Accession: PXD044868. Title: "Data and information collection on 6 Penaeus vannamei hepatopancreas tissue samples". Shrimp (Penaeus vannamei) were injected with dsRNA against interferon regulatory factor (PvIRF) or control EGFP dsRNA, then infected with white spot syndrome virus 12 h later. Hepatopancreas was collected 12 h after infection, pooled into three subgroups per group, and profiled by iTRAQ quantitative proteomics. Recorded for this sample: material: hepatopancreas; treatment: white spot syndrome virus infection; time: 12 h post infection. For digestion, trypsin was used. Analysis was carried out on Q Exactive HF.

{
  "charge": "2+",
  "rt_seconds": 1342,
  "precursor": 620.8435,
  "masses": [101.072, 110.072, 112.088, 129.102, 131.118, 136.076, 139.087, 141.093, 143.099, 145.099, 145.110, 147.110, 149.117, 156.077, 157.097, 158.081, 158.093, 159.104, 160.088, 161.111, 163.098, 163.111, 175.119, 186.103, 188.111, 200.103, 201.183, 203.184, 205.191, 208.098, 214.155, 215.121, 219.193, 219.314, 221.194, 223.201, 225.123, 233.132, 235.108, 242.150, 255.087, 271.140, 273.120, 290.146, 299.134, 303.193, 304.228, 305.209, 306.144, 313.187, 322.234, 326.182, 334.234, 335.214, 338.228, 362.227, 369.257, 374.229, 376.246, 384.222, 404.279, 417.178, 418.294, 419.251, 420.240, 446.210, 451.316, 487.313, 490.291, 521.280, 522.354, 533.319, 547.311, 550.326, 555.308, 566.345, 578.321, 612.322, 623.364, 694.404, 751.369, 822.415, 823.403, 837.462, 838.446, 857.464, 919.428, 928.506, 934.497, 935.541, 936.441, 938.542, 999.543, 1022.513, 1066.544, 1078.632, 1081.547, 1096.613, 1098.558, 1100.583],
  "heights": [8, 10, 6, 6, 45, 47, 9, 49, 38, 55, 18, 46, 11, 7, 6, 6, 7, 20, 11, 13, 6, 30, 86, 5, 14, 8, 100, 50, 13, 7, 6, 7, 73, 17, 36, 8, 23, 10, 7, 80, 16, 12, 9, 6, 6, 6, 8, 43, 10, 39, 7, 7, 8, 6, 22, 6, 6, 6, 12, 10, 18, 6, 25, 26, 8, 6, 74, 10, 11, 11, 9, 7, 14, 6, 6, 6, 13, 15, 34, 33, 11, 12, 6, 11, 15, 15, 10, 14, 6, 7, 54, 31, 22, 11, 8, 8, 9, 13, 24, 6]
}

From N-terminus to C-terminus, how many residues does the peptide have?
Length: 9 residues.

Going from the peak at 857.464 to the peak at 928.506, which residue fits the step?
Between the peaks lies a gap of 71.042, matching alanine (A), for which the residue mass is 71.037.

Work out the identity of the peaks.
242.150 = b2; 451.316 = y1; 136.076 = imm(Y); 313.187 = b3; 623.364 = y3; 694.404 = y4; 225.123 = b2-NH3; 999.543 = y7; 857.464 = y5; 928.506 = y6; 271.140 = int QAA; 306.144 = int AAY; 384.222 = b4; 101.072 = imm(Q); 214.155 = a2; 566.345 = y2

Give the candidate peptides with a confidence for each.
LQAAYAGDK[iTRAQ8plex]
Match confidence: 99%

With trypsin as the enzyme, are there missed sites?
Count: 0.

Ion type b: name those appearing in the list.
b2, b3 and b4.